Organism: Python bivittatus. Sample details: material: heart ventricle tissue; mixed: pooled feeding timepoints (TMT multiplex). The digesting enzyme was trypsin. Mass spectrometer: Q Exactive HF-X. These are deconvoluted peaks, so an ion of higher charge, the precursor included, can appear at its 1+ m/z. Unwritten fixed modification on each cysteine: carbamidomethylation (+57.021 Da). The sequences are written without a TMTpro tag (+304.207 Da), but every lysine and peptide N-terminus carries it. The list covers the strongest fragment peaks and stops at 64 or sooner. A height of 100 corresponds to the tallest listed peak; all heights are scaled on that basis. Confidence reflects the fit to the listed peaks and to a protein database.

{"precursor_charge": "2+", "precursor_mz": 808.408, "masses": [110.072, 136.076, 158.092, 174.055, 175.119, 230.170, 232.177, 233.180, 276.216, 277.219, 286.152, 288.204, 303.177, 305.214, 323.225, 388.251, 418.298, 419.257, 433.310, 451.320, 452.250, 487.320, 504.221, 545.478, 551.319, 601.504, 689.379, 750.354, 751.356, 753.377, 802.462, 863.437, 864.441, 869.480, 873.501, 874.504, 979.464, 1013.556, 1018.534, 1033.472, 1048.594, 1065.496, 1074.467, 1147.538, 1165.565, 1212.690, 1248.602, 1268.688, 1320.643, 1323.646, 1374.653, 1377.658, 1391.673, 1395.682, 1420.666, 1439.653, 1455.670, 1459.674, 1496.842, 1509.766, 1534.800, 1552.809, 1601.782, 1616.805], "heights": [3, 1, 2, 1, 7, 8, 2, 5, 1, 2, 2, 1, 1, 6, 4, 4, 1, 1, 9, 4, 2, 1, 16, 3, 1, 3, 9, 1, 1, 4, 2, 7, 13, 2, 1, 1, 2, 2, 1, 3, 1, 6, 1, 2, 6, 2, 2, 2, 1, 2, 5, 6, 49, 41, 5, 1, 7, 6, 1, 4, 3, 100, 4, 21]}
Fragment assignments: 175.119 -> y(1) | 303.177 -> y(2) | 750.354 -> y(6) | 863.437 -> y(7) | 1065.496 -> y(9) | 452.250 -> b(1) | 551.319 -> b(2) | 753.377 -> b(4) | 158.092 -> y(1)-NH3 | 286.152 -> y(2)-NH3 | 504.221 -> y(3)-NH3 | 1147.538 -> y(10)-NH3 | 487.320 -> b(2)-CH4SO | 689.379 -> b(4)-CH4SO | 802.462 -> b(5)-CH4SO | 873.501 -> b(6)-CH4SO | 305.214 -> cleaved tag
Plausible peptides:
#1 M[Oxidation]VSDIASAW[Dioxidation]QR - low
Observed mass: 1614.801 Da